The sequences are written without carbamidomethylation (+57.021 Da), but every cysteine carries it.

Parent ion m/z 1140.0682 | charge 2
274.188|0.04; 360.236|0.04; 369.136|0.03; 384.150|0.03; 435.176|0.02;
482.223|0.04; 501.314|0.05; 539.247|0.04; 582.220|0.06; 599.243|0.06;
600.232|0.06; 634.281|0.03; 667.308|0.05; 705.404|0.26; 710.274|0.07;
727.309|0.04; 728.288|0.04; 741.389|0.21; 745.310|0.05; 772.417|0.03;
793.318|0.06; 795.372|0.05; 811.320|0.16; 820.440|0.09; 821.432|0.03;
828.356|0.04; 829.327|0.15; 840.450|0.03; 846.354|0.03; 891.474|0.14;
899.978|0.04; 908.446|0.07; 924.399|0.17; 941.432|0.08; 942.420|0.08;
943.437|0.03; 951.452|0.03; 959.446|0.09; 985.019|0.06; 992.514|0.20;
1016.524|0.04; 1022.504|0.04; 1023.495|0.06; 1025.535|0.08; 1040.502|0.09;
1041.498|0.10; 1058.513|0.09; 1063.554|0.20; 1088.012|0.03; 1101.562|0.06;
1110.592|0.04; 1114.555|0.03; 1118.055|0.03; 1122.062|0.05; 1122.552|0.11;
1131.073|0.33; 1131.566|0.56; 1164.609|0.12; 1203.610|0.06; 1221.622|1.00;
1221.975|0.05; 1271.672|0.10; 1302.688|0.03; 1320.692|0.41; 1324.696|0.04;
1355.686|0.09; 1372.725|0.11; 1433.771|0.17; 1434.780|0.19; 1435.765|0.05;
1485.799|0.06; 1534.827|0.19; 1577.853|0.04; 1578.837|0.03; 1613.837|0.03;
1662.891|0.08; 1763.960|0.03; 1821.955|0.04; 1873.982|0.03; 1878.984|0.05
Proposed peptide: QTGDGGTQTLVGTATADGFQVVR
Est. probability: 99%
Competing matches: none
Calculated monoisotopic mass: 2278.1190 Da | Precursor mass error: +1.3 ppm | Cleavages seen: 13 of 22 | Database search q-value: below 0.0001 | Protein: Transglutaminase-like superfamily domain protein (MXAN_5953, Q1CZT3) | Protein's organism: Myxococcus xanthus
Assignments: 274.188 [y(2)] | 501.314 [y(4)] | 705.404 [y(6)] | 820.440 [y(7)] | 891.474 [y(8)] | 992.514 [y(9)] | 1063.554 [y(10)] | 1164.609 [y(11)] | 1221.622 [y(12)] | 1320.692 [y(13)] | 1433.771 [y(14)] | 1534.827 [y(15)] | 1662.891 [y(16)] | 745.310 [b(8)] | 846.354 [b(9)] | 959.446 [b(10)] | 1058.513 [b(11)] | 1203.610 [y(12)-18] | 1302.688 [y(13)-18] | 1016.524 [y(21)-18(2+)] | 384.150 [b(4)-18] | 599.243 [b(7)-18] | 600.232 [b(7)-17] | 727.309 [b(8)-18] | 728.288 [b(8)-17] | 828.356 [b(9)-18] | 829.327 [b(9)-17] | 941.432 [b(10)-18] | 942.420 [b(10)-17] | 1040.502 [b(11)-18] | 1041.498 [b(11)-17] | 1131.073 [p-18(2+)] | 1131.566 [p-17(2+)] | 1434.780 [y(14) isotope]

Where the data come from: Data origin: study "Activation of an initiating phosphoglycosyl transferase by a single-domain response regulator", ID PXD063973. Source organism: Myxococcus xanthus DK 1622. Enzyme used for proteolysis: trypsin. Spectra were recorded on Orbitrap Exploris 480 using HCD fragmentation.